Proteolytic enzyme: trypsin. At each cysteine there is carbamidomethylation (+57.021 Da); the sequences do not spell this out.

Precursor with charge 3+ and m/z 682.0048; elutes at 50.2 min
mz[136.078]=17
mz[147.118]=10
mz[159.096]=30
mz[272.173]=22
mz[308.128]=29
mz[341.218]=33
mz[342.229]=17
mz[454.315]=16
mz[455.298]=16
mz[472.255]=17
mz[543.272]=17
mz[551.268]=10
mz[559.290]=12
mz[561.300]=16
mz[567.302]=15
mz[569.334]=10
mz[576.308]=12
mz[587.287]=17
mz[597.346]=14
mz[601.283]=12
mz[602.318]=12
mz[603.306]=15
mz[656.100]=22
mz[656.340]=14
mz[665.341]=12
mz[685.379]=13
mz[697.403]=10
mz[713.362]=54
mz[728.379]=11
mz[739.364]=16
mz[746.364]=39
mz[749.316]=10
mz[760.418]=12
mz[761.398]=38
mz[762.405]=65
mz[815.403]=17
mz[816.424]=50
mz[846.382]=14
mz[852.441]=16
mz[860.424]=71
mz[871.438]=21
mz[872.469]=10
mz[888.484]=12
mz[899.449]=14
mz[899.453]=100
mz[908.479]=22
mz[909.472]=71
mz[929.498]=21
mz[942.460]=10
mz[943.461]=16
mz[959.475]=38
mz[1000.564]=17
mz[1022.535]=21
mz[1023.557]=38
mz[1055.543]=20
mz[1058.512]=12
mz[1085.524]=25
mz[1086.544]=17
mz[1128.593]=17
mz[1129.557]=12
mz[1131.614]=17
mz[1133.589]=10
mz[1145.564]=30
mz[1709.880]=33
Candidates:
1. RGPSPAFWWVNGQGDEIK (90%)
PTMs: none
Chemical formula: C94H134N26O26
Measured neutral mass: 2042.993 Da
What each peak is: b9^2+ 543.27 | a7 685.38 | b7 713.36 | y7 746.36 | y14-NH3^2+ 815.40 | y8 860.42 | b8 899.45 | y9-NH3 942.46 | y9 959.48 | b9 1085.52 | y10 1145.56